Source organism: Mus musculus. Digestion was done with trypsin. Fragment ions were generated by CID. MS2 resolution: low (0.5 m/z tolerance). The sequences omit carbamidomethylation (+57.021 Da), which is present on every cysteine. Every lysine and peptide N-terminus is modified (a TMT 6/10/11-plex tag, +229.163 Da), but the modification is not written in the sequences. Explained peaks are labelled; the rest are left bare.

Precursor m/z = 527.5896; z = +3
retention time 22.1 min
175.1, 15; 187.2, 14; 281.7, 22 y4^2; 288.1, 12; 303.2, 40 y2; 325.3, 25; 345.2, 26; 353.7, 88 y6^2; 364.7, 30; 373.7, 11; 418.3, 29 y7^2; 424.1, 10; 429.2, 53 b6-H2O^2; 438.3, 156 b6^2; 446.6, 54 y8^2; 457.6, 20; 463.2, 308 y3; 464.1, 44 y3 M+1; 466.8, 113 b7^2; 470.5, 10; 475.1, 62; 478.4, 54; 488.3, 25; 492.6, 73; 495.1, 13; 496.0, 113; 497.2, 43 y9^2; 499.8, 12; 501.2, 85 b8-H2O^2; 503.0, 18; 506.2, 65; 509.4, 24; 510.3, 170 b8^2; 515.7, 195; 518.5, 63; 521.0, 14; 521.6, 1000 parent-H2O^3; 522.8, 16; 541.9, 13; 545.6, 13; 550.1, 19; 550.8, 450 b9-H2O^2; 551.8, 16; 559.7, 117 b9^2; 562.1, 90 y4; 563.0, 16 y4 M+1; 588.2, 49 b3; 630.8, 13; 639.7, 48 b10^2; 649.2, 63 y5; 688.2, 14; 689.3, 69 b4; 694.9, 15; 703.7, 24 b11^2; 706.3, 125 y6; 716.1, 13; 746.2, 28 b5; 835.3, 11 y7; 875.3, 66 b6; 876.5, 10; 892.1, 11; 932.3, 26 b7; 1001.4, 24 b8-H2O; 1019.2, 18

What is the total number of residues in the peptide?
Residues: 12.

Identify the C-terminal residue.
Residue: arginine (R).

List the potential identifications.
{"QTETGEGSVCQR": 0.99}